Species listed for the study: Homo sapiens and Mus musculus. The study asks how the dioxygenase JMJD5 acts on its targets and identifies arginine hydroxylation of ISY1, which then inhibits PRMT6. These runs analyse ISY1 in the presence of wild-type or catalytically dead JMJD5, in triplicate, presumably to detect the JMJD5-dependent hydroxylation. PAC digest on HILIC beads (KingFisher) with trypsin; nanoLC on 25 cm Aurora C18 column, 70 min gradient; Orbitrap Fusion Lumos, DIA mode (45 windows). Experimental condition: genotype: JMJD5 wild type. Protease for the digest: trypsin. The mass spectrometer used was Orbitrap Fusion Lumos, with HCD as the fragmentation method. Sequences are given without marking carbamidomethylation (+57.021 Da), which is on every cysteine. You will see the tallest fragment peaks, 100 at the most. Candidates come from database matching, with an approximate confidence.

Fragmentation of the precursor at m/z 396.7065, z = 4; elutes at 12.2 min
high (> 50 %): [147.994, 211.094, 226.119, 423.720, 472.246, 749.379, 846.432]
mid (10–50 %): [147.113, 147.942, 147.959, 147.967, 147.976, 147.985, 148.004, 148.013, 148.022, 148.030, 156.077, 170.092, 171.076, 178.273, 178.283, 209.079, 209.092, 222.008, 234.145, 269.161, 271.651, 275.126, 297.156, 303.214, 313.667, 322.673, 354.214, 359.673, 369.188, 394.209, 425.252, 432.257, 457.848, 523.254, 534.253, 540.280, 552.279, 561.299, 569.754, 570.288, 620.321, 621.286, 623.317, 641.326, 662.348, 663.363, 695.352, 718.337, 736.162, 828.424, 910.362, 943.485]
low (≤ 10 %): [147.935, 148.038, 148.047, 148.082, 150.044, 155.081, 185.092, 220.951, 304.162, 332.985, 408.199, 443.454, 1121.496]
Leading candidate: TDKPGAAPPSTEERK (99%)
Formula: C66H110N20O25; Explained intensity: 46%; Bond coverage: 10 of 14; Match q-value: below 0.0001; Observed mass: 1582.797 Da; Residues whose order the peaks leave open: T1-K3, P4-A6
What each peak is:
147.113	y1
303.214	y2
432.257	y3
561.299	y4
662.348	y5
749.379	y6
846.432	y7
423.720	y7^2
943.485	y8
472.246	y8^2
620.321	y12^2
570.288	b6
641.326	b7
322.673	y5-H2O^2
828.424	y7-H2O
552.279	b6-H2O
623.317	b7-H2O
226.119	int. PGA
297.156	int. PGAA
354.214	int. KPGA
394.209	int. PGAAP